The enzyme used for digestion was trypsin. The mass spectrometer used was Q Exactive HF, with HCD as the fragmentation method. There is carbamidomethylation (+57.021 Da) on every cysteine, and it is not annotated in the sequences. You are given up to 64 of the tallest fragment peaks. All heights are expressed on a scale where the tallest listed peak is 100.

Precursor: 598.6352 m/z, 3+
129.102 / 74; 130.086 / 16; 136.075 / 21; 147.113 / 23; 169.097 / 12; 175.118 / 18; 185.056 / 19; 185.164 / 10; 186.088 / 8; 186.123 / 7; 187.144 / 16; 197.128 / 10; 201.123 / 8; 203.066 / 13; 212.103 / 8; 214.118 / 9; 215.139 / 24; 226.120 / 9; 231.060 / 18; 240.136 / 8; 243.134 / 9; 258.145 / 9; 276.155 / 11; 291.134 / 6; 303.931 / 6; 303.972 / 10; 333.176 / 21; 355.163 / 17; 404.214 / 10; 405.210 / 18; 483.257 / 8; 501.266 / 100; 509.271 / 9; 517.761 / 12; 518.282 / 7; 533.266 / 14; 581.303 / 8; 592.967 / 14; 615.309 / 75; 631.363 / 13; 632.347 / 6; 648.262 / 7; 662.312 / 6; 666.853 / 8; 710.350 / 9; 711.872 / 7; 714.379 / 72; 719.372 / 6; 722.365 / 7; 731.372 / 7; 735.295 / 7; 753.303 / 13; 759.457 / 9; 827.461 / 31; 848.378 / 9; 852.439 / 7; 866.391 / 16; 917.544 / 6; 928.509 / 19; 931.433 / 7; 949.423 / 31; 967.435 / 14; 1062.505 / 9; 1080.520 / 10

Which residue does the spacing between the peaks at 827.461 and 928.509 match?
Between the peaks lies a gap of 101.048, matching threonine (T), for which the residue mass is 101.048.

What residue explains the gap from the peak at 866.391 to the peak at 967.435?
The gap is 101.044, which matches threonine (T), residue mass 101.048.

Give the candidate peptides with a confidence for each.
{"DDSGKYSLTLVNPAGEK": 0.99}

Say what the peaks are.
y1+ = 147.113, y2+ = 276.155, y3+ = 333.176, y4+ = 404.214, y5+ = 501.266, y6+ = 615.309, y7+ = 714.379, y8+ = 827.461, y9+ = 928.509, b2+ = 231.060, b7+ = 753.303, b8+ = 866.391, b9+ = 967.435, b10+ = 1080.520, y1-H2O+ = 129.102, y1-NH3+ = 130.086, y2-H2O+ = 258.145, y5-H2O+ = 483.257, b6-H2O+ = 648.262, b7-H2O+ = 735.295, b8-H2O+ = 848.378, b9-H2O+ = 949.423, b10-H2O+ = 1062.505, b14-H2O++ = 722.365, a2+ = 203.066, int. PA = 169.097, int. GK = 186.123, int. LT-CO = 187.144, int. LT-H2O = 197.128, int. SL = 201.123, int. NP = 212.103, int. VN = 214.118, int. LT = 215.139, int. PAG = 226.120, int. PAGE = 355.163, immonium Y = 136.075

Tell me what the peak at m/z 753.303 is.
m/z: 753.303 | Ion: b7+ | Description: the first 7 residues (DDSGKYS), charge 1+